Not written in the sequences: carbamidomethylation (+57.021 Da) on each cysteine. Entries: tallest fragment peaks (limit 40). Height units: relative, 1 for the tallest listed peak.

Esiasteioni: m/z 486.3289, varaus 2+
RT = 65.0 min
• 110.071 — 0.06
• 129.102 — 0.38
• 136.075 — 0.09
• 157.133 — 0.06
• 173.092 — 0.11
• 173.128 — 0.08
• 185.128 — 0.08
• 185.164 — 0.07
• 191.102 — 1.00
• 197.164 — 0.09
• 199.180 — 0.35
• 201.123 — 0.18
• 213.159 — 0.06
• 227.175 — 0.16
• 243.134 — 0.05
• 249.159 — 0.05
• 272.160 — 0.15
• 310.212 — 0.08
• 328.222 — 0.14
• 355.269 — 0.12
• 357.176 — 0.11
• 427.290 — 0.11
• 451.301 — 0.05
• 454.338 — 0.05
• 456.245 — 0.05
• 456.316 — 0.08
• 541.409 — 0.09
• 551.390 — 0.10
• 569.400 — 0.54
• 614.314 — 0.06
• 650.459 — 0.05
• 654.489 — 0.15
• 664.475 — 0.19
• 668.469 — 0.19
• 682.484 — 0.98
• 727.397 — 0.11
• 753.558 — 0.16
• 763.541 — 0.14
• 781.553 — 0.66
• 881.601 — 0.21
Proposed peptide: KIITILVTA (confidence 0.99)
PTMs: none
Intensity explained: 77%
Bond coverage: 5 of 8
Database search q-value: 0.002
Neutral mass: 970.643 Da
Stretches of unproven order: K1-I3, T8-A9
Interpreted peaks:
ion	m/z
y2-H2O	173.09
internal VT-CO	173.13
internal LV-CO	185.16
y2	191.10
internal II-CO	199.18
internal VT	201.12
internal LV	213.16
internal II	227.18
y3-H2O	272.16
internal IIT-H2O	310.21
internal IIT	328.22
b3	355.27
internal TILV	427.29
b4	456.32
a5	541.41
b5-H2O	551.39
b5	569.40
a6	654.49
b6-H2O	664.48
b6	682.48
a7	753.56
b7-H2O	763.54
b7	781.55

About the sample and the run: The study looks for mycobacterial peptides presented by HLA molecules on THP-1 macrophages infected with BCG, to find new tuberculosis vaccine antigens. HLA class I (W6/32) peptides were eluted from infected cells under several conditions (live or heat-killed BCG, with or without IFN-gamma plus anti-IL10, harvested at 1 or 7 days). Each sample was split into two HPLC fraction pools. Protease digestion: not performed. Instrument of acquisition: Orbitrap Fusion Lumos.